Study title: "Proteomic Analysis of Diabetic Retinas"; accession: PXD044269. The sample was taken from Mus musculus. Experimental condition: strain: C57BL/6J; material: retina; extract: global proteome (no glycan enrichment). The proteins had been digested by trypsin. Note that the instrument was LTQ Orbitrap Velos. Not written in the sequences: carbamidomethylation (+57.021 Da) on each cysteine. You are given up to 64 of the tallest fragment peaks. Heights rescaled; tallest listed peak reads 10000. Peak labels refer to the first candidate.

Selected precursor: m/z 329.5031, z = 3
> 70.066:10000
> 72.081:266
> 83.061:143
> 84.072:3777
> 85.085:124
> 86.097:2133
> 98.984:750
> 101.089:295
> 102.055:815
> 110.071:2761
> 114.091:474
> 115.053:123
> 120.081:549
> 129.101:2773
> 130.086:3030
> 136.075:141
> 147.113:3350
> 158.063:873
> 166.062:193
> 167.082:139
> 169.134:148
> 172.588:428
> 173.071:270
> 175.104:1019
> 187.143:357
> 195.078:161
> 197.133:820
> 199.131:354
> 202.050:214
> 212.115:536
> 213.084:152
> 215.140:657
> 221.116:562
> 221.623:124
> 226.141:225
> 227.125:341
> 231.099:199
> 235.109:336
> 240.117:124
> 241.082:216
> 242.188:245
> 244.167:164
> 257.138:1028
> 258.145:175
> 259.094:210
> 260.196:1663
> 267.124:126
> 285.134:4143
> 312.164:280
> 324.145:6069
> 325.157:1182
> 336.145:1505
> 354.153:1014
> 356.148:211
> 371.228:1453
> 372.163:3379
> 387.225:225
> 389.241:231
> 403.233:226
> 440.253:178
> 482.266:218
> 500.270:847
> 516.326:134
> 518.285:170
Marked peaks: 147.113 = y1, 260.196 = y2, 389.241 = y3, 518.285 = y4, 285.134 = b2, 372.163 = b3, 235.109 = b4²⁺, 129.101 = y1-H2O, 130.086 = y1-NH3, 242.188 = y2-H2O, 371.228 = y3-H2O, 500.270 = y4-H2O, 267.124 = b2-H2O, 354.153 = b3-H2O, 257.138 = a2, 231.099 = internal-EE-CO, 241.082 = internal-EE-H2O, 259.094 = internal-EE, 70.066 = imm(P), 86.097 = imm(L/I), 102.055 = imm(E), 110.071 = imm(H), 120.081 = imm(F)
Best hit: HFSPEELK, probability 0.99
Modifications: none
Elemental formula: C45H67N11O14
Share of listed intensity explained: 63%
Protein: Alpha-crystallin B chain (Cryab, P23927)
Location: 83-90
Precursor neutral mass: 985.487 Da
Order not fixed by the main ion series: H1-F2